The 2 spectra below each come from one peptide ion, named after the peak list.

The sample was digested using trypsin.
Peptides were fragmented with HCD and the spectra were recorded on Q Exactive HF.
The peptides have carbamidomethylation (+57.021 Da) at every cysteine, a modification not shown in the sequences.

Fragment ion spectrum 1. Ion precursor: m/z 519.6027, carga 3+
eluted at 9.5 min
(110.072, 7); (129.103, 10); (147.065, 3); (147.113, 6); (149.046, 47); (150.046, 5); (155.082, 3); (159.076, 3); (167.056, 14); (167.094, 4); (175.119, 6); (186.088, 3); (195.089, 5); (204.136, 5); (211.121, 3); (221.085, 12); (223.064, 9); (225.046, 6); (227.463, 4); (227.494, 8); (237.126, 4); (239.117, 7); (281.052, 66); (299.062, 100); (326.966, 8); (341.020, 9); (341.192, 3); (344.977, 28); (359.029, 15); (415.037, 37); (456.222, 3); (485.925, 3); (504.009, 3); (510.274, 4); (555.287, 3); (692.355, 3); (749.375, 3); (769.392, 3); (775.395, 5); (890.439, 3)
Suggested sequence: THANIGTIGHVDHGK - 90%
Theoretical neutral mass: 1555.7855 Da
Bonds covered: 9 of 14
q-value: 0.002
Neutral mass: 1555.786 Da
Order not fixed by the main ion series: A3-I8
Assignments: {"110.072": "immonium H", "129.103": "y1-H2O", "147.113": "y1", "204.136": "y2", "211.121": "a2", "239.117": "b2", "341.192": "y3", "456.222": "y4", "485.925": "y14 3+", "555.287": "y5", "692.355": "y6", "749.375": "y7"}

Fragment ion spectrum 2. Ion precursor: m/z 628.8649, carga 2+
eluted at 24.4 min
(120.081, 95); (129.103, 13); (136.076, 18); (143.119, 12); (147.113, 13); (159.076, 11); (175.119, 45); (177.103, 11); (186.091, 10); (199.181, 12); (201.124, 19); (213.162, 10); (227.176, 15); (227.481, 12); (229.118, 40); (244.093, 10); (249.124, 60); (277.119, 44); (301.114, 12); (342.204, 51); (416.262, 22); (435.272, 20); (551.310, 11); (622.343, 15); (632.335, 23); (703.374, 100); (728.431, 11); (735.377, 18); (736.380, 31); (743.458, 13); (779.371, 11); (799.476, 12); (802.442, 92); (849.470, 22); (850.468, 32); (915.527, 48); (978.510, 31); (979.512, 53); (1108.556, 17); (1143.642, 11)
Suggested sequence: IDILVATDVAAR - 99%
Theoretical neutral mass: 1255.7136 Da
Bonds covered: 8 of 11
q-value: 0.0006
Neutral mass: 1255.715 Da
Order not fixed by the main ion series: T7-D8, V9-A11
Assignments: {"175.119": "y1", "199.181": "internal IL-CO", "201.124": "a2", "213.162": "internal LV", "227.176": "internal IL", "229.118": "b2", "342.204": "b3", "416.262": "y4", "632.335": "y6", "703.374": "y7", "802.442": "y8", "915.527": "y9", "1143.642": "y11"}